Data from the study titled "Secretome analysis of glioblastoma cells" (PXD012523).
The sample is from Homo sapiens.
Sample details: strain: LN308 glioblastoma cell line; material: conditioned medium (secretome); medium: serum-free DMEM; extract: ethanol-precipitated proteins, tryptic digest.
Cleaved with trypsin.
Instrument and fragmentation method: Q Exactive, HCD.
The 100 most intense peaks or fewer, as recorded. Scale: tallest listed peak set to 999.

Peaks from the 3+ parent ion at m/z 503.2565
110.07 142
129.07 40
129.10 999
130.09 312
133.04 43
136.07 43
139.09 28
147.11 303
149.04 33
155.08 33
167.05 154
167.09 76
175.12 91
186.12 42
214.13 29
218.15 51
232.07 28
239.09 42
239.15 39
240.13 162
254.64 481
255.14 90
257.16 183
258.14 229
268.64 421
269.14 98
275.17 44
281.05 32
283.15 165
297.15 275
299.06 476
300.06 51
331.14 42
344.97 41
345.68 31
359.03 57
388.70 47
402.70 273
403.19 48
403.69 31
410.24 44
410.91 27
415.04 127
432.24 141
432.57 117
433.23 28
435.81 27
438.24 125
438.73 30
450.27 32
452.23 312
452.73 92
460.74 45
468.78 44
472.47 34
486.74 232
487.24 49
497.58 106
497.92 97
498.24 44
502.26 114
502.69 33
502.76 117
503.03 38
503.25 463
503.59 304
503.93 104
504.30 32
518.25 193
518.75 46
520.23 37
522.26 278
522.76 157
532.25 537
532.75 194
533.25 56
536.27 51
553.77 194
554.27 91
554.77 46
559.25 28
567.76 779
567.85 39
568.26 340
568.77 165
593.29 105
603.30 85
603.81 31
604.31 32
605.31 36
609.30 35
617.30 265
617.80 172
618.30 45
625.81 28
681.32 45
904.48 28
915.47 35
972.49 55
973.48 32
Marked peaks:
147.11	y1
275.17	y2
605.31	y5
915.47	y8
972.49	y9
214.13	b2
536.27	b4
268.64	b4^2+
593.29	b5
297.15	b5^2+
345.68	b6^2+
402.70	b7^2+
452.23	b8^2+
532.25	b9^2+
567.76	b10^2+
617.30	b11^2+
681.32	b12^2+
129.10	y1-H2O
130.09	y1-NH3
257.16	y2-H2O
258.14	y2-NH3
559.25	b10-NH3^2+
497.58	precursor-NH3^3+
503.25	precursor^3+
155.08	internal GP
232.07	internal C[Carbamidomethyl]A
331.14	internal VC[Carbamidomethyl]A
110.07	imm(H)
133.04	imm(C(cam))
269.14	b4^2+ 13C
452.73	b8^2+ 13C
497.92	precursor-NH3^3+ 13C
503.59	precursor^3+ 13C
503.93	precursor^3+ 13C2
532.75	b9^2+ 13C
533.25	b9^2+ 13C2
568.26	b10^2+ 13C
568.77	b10^2+ 13C2
617.80	b11^2+ 13C
618.30	b11^2+ 13C2
Peptide: GRQH[Carbamidomethyl]GPNVC[Carbamidomethyl]AVQK (prob. 70%)
Neutral mass: 1506.748 Da